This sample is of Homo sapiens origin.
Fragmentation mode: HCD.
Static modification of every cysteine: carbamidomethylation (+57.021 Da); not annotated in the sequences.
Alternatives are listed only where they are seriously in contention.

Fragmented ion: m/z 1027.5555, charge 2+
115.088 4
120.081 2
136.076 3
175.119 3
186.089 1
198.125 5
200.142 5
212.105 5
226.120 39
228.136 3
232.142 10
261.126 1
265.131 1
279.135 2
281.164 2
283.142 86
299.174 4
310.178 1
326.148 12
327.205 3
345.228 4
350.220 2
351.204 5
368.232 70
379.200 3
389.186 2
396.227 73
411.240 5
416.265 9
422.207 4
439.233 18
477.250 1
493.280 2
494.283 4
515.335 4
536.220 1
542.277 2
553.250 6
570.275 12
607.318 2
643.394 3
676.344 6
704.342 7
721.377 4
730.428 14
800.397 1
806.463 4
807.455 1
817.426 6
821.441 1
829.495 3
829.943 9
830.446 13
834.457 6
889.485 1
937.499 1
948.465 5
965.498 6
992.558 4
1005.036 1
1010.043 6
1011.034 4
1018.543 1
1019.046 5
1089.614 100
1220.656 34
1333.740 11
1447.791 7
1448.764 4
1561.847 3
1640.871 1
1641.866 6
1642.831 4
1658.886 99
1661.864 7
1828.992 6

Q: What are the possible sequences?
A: PQGIPNNLMPYVSQVAIGR, probability 0.99

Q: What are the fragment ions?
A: immonium Y at 136.076, y1 at 175.119, int(QG) at 186.089, a2 at 198.125, int(NL-CO) at 200.142, int(PN) at 212.105, b2 at 226.120, int(NL) at 228.136, y2 at 232.142, int(PY) at 261.126, b3-H2O at 265.131, b3 at 283.142, int(QGI) at 299.174, int(PNN) at 326.148, y3 at 345.228, a4 at 368.232, b4-NH3 at 379.200, b4 at 396.227, y4 at 416.265, int(IPNN) at 439.233, b5 at 493.280, y5 at 515.335, int(PNNLM) at 570.275, b6 at 607.318, y6 at 643.394, b7-NH3 at 704.342, b7 at 721.377, y7 at 730.428, a8 at 806.463, b8-NH3 at 817.426, y8 at 829.495, y15^2 at 829.943, y15^2+i at 830.446, b8 at 834.457, a9 at 937.499, b9-NH3 at 948.465, b9 at 965.498, y9 at 992.558, prec-H2O^2 at 1018.543, prec-NH3^2 at 1019.046, y10 at 1089.614, y11 at 1220.656, y12 at 1333.740, y13 at 1447.791, y15-H2O at 1640.871, y15-NH3 at 1641.866, y15 at 1658.886, y17 at 1828.992

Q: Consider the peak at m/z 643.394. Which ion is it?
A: The peak at m/z 643.394 is the ion y6, which here means the last 6 residues (QVAIGR), charge 1+.

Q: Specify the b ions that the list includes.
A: b2, b3, b4, b5, b6, b7, b8 and b9.

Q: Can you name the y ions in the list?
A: y1, y2, y3, y4, y5, y6, y7, y8, y9, y10, y11, y12, y13, y15 and y17.